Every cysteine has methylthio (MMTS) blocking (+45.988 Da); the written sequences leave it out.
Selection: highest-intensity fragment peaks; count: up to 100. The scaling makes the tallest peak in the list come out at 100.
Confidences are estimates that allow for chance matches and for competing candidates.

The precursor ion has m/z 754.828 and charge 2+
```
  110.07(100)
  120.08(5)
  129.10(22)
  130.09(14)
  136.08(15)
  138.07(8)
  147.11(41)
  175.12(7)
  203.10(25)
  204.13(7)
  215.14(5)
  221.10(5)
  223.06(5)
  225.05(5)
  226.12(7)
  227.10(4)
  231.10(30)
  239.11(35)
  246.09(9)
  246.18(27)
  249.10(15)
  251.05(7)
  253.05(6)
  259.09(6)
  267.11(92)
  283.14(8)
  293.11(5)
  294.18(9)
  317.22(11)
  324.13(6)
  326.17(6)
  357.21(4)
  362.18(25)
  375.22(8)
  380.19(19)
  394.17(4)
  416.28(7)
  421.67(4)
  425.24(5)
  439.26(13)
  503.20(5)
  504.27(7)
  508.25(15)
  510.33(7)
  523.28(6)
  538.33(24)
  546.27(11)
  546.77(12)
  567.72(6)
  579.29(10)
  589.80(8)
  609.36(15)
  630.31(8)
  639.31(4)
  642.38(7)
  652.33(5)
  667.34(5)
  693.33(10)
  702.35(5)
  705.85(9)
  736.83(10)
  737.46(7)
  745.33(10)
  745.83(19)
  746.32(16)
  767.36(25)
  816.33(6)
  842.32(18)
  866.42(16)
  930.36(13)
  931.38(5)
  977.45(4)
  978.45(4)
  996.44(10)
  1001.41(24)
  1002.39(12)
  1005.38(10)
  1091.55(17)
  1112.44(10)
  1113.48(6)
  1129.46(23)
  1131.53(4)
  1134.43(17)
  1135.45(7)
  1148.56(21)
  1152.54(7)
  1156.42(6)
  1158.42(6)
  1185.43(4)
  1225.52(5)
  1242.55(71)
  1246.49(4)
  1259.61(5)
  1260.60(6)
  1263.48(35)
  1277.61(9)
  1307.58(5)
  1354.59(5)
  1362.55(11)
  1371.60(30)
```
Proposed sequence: HELQANCYEEVK
Probability correct: 0.99
Other contenders: none
Mods: only the fixed ones
Molecular formula: C63H97N17O22S2
Calculated monoisotopic mass: 1507.6435 Da
Explained intensity: 62%
Bonds covered: 11 of 11
Protein: Cofilin-1 (Cfl1, P45592)
Taxon: Rattus norvegicus
Order not shown by the fragments: none
Fragment annotation: 110.07 is immonium H, 129.10 is y1-H2O, 130.09 is y1-NH3, 136.08 is immonium Y, 147.11 is y1, 231.10 is internal-EE-CO, 239.11 is a2, 246.18 is y2, 249.10 is b2-H2O, 259.09 is internal-EE, 267.11 is b2, 293.11 is internal-YE, 357.21 is y3-H2O, 362.18 is b3-H2O, 375.22 is y3, 380.19 is b3, 421.67 is b7(2+), 503.20 is b8(2+), 504.27 is y4, 508.25 is b4, 567.72 is b9(2+), 579.29 is b5, 667.34 is y5, 693.33 is b6, 745.83 is parent-H2O(2+), 746.32 is parent-NH3(2+), 816.33 is y6, 842.32 is b7, 930.36 is y7, 1001.41 is y8, 1005.38 is b8, 1112.44 is y9-NH3, 1129.46 is y9, 1134.43 is b9, 1225.52 is y10-NH3, 1242.55 is y10, 1263.48 is b10, 1354.59 is y11-NH3, 1362.55 is b11, 1371.60 is y11

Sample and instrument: Species of origin: Rattus norvegicus. Conditions of this sample: strain: BXH6 recombinant inbred; material: liver; genotype: wild type. Enzyme used for proteolysis: trypsin. These are HCD spectra acquired on Orbitrap Exploris 480.